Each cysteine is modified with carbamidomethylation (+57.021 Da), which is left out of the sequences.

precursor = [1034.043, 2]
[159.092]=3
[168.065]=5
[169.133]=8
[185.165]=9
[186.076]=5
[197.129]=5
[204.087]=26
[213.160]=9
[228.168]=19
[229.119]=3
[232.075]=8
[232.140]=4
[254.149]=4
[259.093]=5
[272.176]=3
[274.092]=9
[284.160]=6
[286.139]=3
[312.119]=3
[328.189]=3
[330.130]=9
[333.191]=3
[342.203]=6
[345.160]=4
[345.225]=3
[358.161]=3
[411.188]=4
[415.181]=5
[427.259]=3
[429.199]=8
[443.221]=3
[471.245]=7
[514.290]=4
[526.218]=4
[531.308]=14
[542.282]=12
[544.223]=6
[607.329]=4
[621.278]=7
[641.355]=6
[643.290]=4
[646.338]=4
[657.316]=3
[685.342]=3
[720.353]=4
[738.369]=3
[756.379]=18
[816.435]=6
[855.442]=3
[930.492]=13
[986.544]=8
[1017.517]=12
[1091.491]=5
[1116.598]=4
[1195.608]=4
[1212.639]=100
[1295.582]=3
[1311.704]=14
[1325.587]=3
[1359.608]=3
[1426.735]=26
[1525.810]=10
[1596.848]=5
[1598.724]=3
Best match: LVEEAVDVPEGLAVDWIGR
How sure: secure
Calculated mass: 2066.0684 Da
Explained intensity: 64%
Backbone bonds with an ion: 13 of 18
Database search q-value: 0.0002
Species: Equus caballus
Precursor neutral mass: 2066.071 Da
Labelled peaks:
  232.140 y_2
  345.225 y_3
  531.308 y_4
  646.338 y_5
  816.435 y_7
  986.544 y_9
  1212.639 y_11
  1311.704 y_12
  1426.735 y_13
  1525.810 y_14
  1596.848 y_15
  213.160 b_2
  342.203 b_3
  471.245 b_4
  542.282 b_5
  641.355 b_6
  756.379 b_7
  855.442 b_8
  1195.608 y_11-NH3
  738.369 b_7-H2O
  185.165 a_2
  514.290 a_5
  169.133 internal-VP-CO
  197.129 internal-VP
  229.119 internal-VE
  259.093 internal-EE
  286.139 internal-AVD
  312.119 internal-EEA-H2O
  330.130 internal-EEA
  358.161 internal-VEE
  415.181 internal-EAVD
  429.199 internal-VEEA
  159.092 immonium W
Probably co-isolated: ACLWDNSYLKPMEYSHFYNTGACIPVSPLVCQWK/4 at m/z 1034.48, with b_2 232.075, y_2 333.191, b_3 345.160, y_4 621.278, y_5 720.353, y_7 930.492, y_8 1017.517

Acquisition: The sample is from Equus caballus. Protease for the digest: trypsin. Recorded with HCD fragmentation (instrument: Q Exactive HF).